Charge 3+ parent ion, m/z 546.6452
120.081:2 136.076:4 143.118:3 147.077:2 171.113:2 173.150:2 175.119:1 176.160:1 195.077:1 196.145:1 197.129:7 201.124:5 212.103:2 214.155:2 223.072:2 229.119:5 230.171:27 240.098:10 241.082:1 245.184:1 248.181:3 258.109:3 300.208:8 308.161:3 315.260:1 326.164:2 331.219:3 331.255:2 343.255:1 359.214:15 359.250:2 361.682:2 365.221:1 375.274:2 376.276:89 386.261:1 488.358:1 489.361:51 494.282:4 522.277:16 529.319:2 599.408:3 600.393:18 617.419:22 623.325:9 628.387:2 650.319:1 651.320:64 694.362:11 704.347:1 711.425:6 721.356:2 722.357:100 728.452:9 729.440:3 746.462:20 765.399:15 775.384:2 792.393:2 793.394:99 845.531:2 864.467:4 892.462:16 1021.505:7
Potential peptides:
1. (tmt)-EYEAAVEQLK(tmt): 0.99
Mods: a TMT 6/10/11-plex tag on the N-terminus and a TMT 6/10/11-plex tag on K10
Calculated monoisotopic mass: 1636.9078 Da
Precursor error: +3.7 ppm
Organism: Mus musculus
Order taken from the database: none
Peak annotations:
- 376.276: y1
- 489.361: y2
- 245.184: y2²⁺
- 617.419: y3
- 746.462: y4
- 845.531: y5
- 359.214: b1
- 522.277: b2
- 651.320: b3
- 722.357: b4
- 793.394: b5
- 892.462: b6
- 1021.505: b7
- 359.250: y1-NH3
- 599.408: y3-H2O
- 600.393: y3-NH3
- 728.452: y4-H2O
- 729.440: y4-NH3
- 365.221: y4-NH3²⁺
- 704.347: b4-H2O
- 775.384: b5-H2O
- 331.219: a1
- 494.282: a2
- 623.325: a3
- 694.362: a4
- 765.399: a5
- 864.467: a6
- 143.118: internal-AV-CO
- 171.113: internal-AV
- 201.124: internal-VE-CO
- 229.119: internal-VE
- 240.098: internal-EQ-H2O
- 258.109: internal-EQ
- 136.076: Y immonium
- 230.171: whole tag

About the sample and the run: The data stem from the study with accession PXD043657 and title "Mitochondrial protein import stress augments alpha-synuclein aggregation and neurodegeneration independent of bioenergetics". Organism(s): Mus musculus. enzyme=trypsin. These spectra were measured on Orbitrap Fusion Lumos.